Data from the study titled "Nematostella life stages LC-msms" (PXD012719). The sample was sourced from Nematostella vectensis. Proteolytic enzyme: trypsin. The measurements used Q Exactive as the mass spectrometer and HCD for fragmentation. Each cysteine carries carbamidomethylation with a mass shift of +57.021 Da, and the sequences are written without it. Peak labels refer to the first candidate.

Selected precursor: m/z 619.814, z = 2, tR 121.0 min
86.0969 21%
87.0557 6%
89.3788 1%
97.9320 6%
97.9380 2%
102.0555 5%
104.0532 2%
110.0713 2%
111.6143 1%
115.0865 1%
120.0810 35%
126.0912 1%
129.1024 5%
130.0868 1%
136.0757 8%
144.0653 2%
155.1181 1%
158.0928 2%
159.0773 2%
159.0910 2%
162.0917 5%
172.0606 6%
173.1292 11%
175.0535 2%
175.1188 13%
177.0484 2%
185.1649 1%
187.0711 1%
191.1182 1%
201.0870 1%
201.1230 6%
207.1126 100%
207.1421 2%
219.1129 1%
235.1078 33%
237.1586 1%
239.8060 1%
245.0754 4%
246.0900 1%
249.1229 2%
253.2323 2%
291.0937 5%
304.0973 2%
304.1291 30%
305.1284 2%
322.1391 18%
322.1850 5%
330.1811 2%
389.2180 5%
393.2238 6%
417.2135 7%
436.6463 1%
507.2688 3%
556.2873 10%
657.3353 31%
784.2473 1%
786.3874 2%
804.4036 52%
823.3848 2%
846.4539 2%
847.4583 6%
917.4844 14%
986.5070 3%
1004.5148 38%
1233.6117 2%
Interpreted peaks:
* 86.0969 = Imm-L/I
* 120.0810 = Imm-F
* 136.0757 = Imm-Y
* 158.0928 = y1-NH3
* 173.1292 = internal-SL-CO
* 175.1188 = y1
* 191.1182 = internal-AF-CO
* 201.1230 = internal-SL
* 207.1126 = a2
* 219.1129 = internal-AF
* 235.1078 = b2
* 249.1229 = internal-FT
* 304.1291 = b3-H2O
* 322.1391 = b3
* 322.1850 = y2
* 393.2238 = y3
* 417.2135 = b4-H2O
* 556.2873 = y4
* 657.3353 = y5
* 786.3874 = y6-H2O
* 804.4036 = y6
* 917.4844 = y7
* 986.5070 = y8-H2O
* 1004.5148 = y8
Possible peptides:
  SFSLFTYAFR, probability 0.99
Modifications: none | Formula: C61H83N13O15 | Calculated mass: 1237.6132 Da | Share of listed intensity explained: 81% | Backbone bonds with an ion: 8 of 9 | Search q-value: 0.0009 | Protein: Uncharacterized protein (NEMVEDRAFT_v1g236715, A7RX67) | Organism: Nematostella vectensis